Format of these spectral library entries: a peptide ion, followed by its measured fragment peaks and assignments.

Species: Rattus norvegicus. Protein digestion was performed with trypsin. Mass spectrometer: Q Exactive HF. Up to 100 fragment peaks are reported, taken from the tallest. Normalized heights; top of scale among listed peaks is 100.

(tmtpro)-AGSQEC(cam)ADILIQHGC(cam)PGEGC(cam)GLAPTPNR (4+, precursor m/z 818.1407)
110.071 3 imm. H
155.081 1 internal PG
171.113 3 internal GL
175.119 4 y1
199.108 1 internal PT
218.059 1 internal GC(cam)
230.170 2
284.124 3 internal PGE
304.214 10
323.225 2
341.146 2 internal PGEG
347.102 4 internal C(cam)AD
348.257 1 a1
355.119 2 internal HGC(cam)
369.188 4 y3-NH3
376.252 4 b1
386.215 8 y3
433.273 4 b2
469.224 2
487.262 3 y4
502.294 3 b3-H2O
519.322 2
520.305 6 b3
540.289 2
558.197 1 internal PGEGC(cam)G
566.305 3 y5-H2O
567.284 1 y5-NH3
584.315 45 y5
596.261 1
607.421 3
630.354 3 b4-H2O
643.287 3
648.364 12 b4
655.353 22 y6
705.406 2
709.345 2
742.321 1
742.370 1
749.412 1 a5
768.437 4 y7
777.407 18 b5
794.432 2
825.458 10 y8
846.428 5
892.554 2
917.465 2
937.443 3 b6
985.488 3 y9
992.464 1
1008.478 5 b7
1042.510 7 y10
1119.681 8
1123.502 20 b8
1228.570 2 y12
1234.710 1
1236.586 7 b9
1325.627 13 y13
1349.669 6 b10
1457.685 5
1460.699 4
1462.723 2
1463.760 2
1475.693 4
1478.705 7
1485.661 1 y14
1542.679 5 y15
1545.857 2
1571.873 3
1589.829 2
1590.813 2 b12
1617.823 30
1635.831 100
1679.740 6 y16
1727.869 3 b13
1784.894 4 b14
1789.778 3 y17-H2O
1801.917 1
1807.797 1 y17
1853.913 3
1899.908 1
1916.928 13 a15
1920.880 2 y18
1927.903 4 b15-NH3
1944.923 29 b15
2033.963 4 y19
2098.998 3 b17
2147.050 2 y20
2200.046 2 a18
2228.040 7 b18
2262.075 3 y21
2285.062 4 b19
2333.114 2 y22
2411.101 2
2445.092 2 b20
2475.125 3 y23-H2O
2485.099 1 b21-NH3
2493.145 1 y23
2502.115 10 b21
2587.204 1 a22
2615.200 2 b22
Match confidence: 99%

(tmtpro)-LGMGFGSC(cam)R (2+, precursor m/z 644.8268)
110.071 22
112.087 2 imm. R-NH3
120.081 6 imm. F
143.118 1
158.092 3 y1-NH3
159.092 1
175.119 8 y1
230.170 4
232.177 2
233.180 3
248.070 1
255.147 1
258.123 1
272.172 1
305.214 7 whole tag
318.123 4 y2-NH3
323.225 6
335.149 1 y2
348.257 3
388.288 2
390.303 3 a1
405.155 2 y3-NH3
418.298 5 b1
433.273 3
440.283 1
451.320 10
462.176 2 y4-NH3
475.320 3 b2
479.203 1 y4
550.388 3
578.365 1 a3
591.342 5
599.320 1
606.360 3 b3
609.245 1 y5-NH3
626.271 1 y5
663.382 6 b4
664.431 5
666.267 3 y6-NH3
676.432 4
683.293 3 y6
704.427 18
763.499 3
782.456 2 a5
810.450 3 b5
813.490 6
814.334 2 y7
834.537 3
839.476 1 a6
841.485 16
854.328 3 y8-NH3
867.471 3 b6
871.355 12 y8
884.527 1
912.522 9
926.508 1 a7
954.504 2 b7
971.410 1
984.439 3
1020.616 1
1036.498 2
1038.445 1
1041.458 1
1056.472 4
1059.483 4
1067.469 1
1070.606 2
1071.489 2
1097.485 2
1098.602 2
1109.500 1
1110.485 12
1114.498 15
1127.508 100
1131.521 76
1156.506 12
1169.639 5
1270.635 2
1288.646 62 precursor
Match confidence: 99%

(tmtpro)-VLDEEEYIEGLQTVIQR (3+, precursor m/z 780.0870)
110.071 6
115.086 2
119.049 3
120.081 14
136.076 67 imm. Y
143.118 2 internal GL-CO
159.092 4
171.113 2 internal GL
175.119 11 y1
183.149 2
187.071 2 internal EG
199.107 1
201.123 2 internal TV
212.103 3 internal QT-H2O
213.087 2
215.139 2 internal IE-CO
226.119 4
230.113 2 internal QT
230.170 3
233.180 3
241.082 3 internal EE-H2O
242.150 3 internal LQ
243.134 3 internal IE
245.077 2 internal DE
249.160 5
259.092 7 internal EE
286.151 3 y2-NH3
295.140 2
300.155 3 internal IEG
303.178 6 y2
305.214 6 whole tag
313.153 2
323.225 6
348.257 8
366.267 2
376.252 2
376.288 2 a1
382.208 2
388.288 2
399.235 2 y3-NH3
404.283 13 b1
416.261 13 y3
418.298 3
440.283 2
442.272 3
451.320 17
511.251 2
515.330 7 y4
517.367 12 b2
522.357 4
532.342 2
538.352 3
564.404 5
588.405 2
590.383 2
616.378 18 y5
619.412 4
631.393 2
632.393 24 b3
653.369 3
663.473 2
687.475 3
705.447 2
726.426 4 y6-H2O
727.411 4 y6-NH3
733.444 2 a4
744.437 24 y6
750.422 2
761.436 32 b4
764.375 2
819.492 2
831.527 7
857.521 11 y7
862.486 2 a5
881.469 4
890.479 38 b5
896.534 2 y8-H2O
897.518 3 y8-NH3
912.491 2
914.542 55 y8
944.609 2
945.613 3
991.527 8 a6
994.549 2
1001.508 3 b6-H2O
1019.522 100 b6
1025.570 9 y9-H2O
1043.585 54 y9
1062.572 3
1119.562 2
1133.608 2
1154.589 6 a7
1156.670 17 y10
1164.576 3 b7-H2O
1182.585 39 b7
1295.668 5 b8
1319.734 6 y11
1424.713 4 b9
1481.734 3 b10
1494.905 2
Match confidence: 99%

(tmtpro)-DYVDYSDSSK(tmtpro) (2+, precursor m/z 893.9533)
136.076 1 imm. Y
138.055 2
174.153 1
175.119 1
175.156 1
176.160 1
178.166 1
179.170 2
230.170 11
232.177 4
233.180 8
305.214 9 whole tag
322.241 1
323.225 2
348.256 2
388.288 4
420.241 27 b1
451.320 12 y1
538.352 8 y2
555.309 4 a2
583.304 15 b2
607.374 1 y3-H2O
624.382 1
625.384 27 y3
654.378 5 a3
682.373 16 b3
699.400 1
740.411 8 y4
791.501 2
797.400 41 b4
805.437 1
827.442 15 y5
829.371 1
830.370 3
834.383 2
932.468 4 a5
945.397 2
948.405 2
960.463 12 b5
990.506 24 y6
995.655 2
1001.385 1
1005.396 2
1019.500 1 a6
1029.484 2 b6-H2O
1043.467 1
1047.494 6 b6
1105.533 18 y7
1162.522 25 b7
1204.601 6 y8
1206.528 4
1210.538 2
1221.558 1 a8
1231.545 1 b8-H2O
1249.554 6 b8
1308.590 1 a9
1318.576 3 b9-H2O
1321.553 1
1325.567 2
1336.589 4 b9
1349.652 1 y9-H2O
1354.598 4
1367.664 13 y9
1393.589 2
1400.612 2
1464.653 2
1466.627 1
1482.693 5
1539.720 1
1554.725 4
1589.735 1
1594.744 3
1599.748 2
1607.743 8
1611.756 10
1625.760 57
1626.011 2
1626.992 5
1629.005 7
1629.772 64
1632.001 1
1656.764 4
1768.888 6
1786.896 100 precursor
Match confidence: 99%

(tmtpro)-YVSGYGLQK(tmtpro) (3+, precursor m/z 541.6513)
110.071 12
119.049 3
120.081 7
136.076 92 imm. Y
143.118 19 internal GL-CO
155.082 2
156.077 1
159.092 6
171.113 4 internal GL
175.087 1
175.119 3
179.170 2
193.097 7 internal GY-CO
194.081 1
194.648 4
221.092 4 internal GY
226.164 5 y1^2
230.170 7
232.177 3
233.180 5
242.150 3 internal LQ
248.194 1
269.125 4
278.113 3 internal GYG
281.188 16
284.103 2
305.215 20 whole tag
323.225 8
333.202 1
348.221 1
348.257 2
388.288 6
406.263 1
418.299 3
427.209 2
440.283 11 a1
442.274 2
450.317 5
451.320 82 y1
461.304 2
468.278 42 b1
486.354 2
487.357 3
489.335 2
514.349 3
515.351 6
539.352 5 a2
548.376 4
561.371 8 y2-H2O
562.352 55 y2-NH3
566.343 1
567.346 29 b2
574.355 3
578.376 3
579.379 60 y2
607.415 1
626.384 2 a3
636.368 14 b3-H2O
653.374 1
654.379 22 b3
657.426 1
683.406 3 a4
691.411 1
692.462 6 y3
693.389 18 b4-H2O
710.397 5
711.400 100 b4
732.458 4 y4-NH3
739.423 1
749.484 12 y4
782.465 1
783.469 2
846.468 20 a5
873.463 1
874.463 26 b5
887.496 2
903.490 4 a6
913.474 3 b6-H2O
922.517 1
924.537 1
930.483 3
931.485 88 b6
933.540 2
998.564 2
1016.575 3 a7
1044.569 4 b7
1082.656 1
1789.969 1
Match confidence: 99%